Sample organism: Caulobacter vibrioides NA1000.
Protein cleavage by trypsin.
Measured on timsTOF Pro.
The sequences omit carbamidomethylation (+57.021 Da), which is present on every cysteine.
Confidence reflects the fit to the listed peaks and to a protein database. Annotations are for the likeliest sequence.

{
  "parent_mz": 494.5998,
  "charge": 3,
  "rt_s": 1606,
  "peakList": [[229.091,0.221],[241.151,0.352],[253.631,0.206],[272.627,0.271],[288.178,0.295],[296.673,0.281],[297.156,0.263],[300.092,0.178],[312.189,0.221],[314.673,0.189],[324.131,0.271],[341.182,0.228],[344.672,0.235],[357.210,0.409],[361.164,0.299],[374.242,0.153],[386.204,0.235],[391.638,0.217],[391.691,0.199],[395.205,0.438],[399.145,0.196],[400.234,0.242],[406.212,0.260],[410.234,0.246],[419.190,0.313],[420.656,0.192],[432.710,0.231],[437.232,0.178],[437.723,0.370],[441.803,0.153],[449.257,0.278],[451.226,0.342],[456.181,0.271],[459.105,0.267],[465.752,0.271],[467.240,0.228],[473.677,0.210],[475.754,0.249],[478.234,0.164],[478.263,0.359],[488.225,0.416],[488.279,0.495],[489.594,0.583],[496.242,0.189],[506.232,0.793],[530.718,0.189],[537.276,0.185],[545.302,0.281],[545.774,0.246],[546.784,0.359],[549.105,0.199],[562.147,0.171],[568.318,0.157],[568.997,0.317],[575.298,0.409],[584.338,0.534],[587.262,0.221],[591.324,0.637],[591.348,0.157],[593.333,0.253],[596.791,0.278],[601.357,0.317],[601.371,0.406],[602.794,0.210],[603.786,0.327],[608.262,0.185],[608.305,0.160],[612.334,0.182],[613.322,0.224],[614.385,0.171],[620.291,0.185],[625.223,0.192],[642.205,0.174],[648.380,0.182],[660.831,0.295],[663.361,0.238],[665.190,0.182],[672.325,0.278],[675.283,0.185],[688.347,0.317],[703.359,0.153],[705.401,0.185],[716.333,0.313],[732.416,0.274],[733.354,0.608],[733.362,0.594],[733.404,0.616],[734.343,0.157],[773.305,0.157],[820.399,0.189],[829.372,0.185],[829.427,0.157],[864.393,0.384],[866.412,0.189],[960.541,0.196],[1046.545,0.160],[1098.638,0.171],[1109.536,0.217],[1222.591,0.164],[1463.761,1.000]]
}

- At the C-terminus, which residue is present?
  Lysine (K)

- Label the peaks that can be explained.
  374.242: y3
488.279: y4
601.371: y5
732.416: y6
613.322: y10^2
386.204: b3
1222.591: b10
357.210: y3-NH3
584.338: y5-NH3
829.427: y7-NH3
506.232: b4-NH3
733.362: b6-NH3
864.393: b7-NH3
432.710: b7-NH3^2
545.774: b9-H2O^2
602.794: b10-H2O^2

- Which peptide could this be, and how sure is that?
  QKEHLNMLNNLK - 0.99